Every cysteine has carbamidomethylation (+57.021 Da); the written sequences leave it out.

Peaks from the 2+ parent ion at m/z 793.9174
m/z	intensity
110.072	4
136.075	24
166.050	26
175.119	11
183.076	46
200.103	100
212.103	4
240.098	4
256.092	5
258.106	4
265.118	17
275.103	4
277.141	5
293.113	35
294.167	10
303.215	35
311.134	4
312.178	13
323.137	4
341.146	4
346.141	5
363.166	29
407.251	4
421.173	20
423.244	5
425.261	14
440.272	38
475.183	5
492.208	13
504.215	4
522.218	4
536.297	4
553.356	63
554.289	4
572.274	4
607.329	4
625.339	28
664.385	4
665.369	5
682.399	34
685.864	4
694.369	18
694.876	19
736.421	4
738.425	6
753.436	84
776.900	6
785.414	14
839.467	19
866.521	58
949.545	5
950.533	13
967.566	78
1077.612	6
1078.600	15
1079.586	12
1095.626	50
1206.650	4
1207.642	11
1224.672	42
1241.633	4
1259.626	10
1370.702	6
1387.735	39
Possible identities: no reliable match
Observed mass: 1585.820 Da

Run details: The biological source of the sample is Homo sapiens. Fragmentation type: HCD.